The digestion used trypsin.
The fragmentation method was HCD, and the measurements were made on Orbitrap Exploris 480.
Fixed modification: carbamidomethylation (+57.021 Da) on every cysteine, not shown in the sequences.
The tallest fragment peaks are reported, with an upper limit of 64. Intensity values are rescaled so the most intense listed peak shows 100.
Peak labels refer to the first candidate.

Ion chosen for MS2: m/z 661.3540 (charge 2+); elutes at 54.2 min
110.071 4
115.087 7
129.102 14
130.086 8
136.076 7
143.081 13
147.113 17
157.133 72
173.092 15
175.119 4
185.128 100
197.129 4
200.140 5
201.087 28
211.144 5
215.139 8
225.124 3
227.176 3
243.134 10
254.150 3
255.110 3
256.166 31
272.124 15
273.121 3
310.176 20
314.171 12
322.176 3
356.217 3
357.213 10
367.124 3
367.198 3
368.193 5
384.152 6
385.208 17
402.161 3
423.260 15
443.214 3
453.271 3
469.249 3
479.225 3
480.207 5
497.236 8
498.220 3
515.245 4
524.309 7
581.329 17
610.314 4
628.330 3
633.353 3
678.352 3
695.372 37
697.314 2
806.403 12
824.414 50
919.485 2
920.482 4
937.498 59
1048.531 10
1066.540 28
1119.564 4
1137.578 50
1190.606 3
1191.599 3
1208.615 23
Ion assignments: internal-AA-28 at 115.087; y1-18 at 129.102; y1-17 at 130.086; immonium Y at 136.076; internal-AA at 143.081; y1 at 147.113; a2 at 157.133; internal-AE-28 at 173.092; b2 at 185.128; internal-TL-18 at 197.129; internal-AE at 201.087; internal-TL at 215.139; internal-EL-18 at 225.124; internal-EL at 243.134; internal-NGT-18 at 255.110; b3 at 256.166; internal-AAE at 272.124; internal-NGT at 273.121; y2 at 310.176; internal-AEL at 314.171; a4 at 357.213; b4-18 at 367.198; b4 at 385.208; internal-ENGT at 402.161; y3 at 423.260; internal-AELE at 443.214; y8^2+ at 469.249; y4 at 524.309; y5 at 581.329; y6-17 at 678.352; y6 at 695.372; y7-18 at 806.403; y7 at 824.414; y8-18 at 919.485; y8 at 937.498; y9-18 at 1048.531; y9 at 1066.540; y10-18 at 1119.564; y10 at 1137.578; y11-18 at 1190.606; y11-17 at 1191.599; y11 at 1208.615
Possible peptides:
- LAAELENGTLYK: 99%
PTMs: none
Explained intensity: 90%
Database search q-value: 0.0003
Observed mass: 1320.693 Da
Order not fixed by the main ion series: none